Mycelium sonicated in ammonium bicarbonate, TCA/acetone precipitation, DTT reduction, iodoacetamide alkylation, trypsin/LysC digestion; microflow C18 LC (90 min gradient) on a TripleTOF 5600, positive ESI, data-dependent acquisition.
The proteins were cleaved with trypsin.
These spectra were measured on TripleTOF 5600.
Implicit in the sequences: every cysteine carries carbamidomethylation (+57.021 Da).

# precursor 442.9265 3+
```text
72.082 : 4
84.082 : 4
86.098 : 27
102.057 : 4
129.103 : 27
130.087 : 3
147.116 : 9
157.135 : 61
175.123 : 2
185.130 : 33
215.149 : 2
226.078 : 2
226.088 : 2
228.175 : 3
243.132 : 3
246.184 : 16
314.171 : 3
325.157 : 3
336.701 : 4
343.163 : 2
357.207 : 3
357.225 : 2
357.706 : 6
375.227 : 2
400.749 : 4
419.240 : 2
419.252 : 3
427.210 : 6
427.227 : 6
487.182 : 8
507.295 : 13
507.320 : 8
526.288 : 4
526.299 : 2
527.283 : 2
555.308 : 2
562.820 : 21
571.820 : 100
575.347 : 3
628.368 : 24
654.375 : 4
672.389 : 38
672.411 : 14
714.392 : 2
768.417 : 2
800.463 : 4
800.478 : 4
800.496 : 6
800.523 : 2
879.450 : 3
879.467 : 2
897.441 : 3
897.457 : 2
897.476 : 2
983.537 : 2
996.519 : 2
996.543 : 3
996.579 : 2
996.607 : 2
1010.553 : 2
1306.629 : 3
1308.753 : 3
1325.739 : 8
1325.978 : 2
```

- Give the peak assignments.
  imm. V = 72.082, imm. K-NH3 = 84.082, imm. L/I = 86.098, y(1)-H2O = 129.103, y(1)-NH3 = 130.087, a(2) = 157.135, b(2) = 185.130, y(2) = 246.184, b(3) = 314.171, y(6)(2+) = 336.701, ENV internal = 343.163, y(3)-H2O = 357.207, y(3) = 375.227, y(7)(2+) = 400.749, y(9)(2+) = 507.295, PSLEV internal = 526.288, b(5) = 527.283, y(10)-H2O(2+) = 562.820, y(10)(2+) = 571.820, y(5) = 575.347, y(11)(2+) = 628.368, y(6)-H2O = 654.375, y(6) = 672.389, y(7) = 800.496, y(9)-NH3 = 996.579

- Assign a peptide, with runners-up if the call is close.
  ALENVKPSLEVK - high, 99%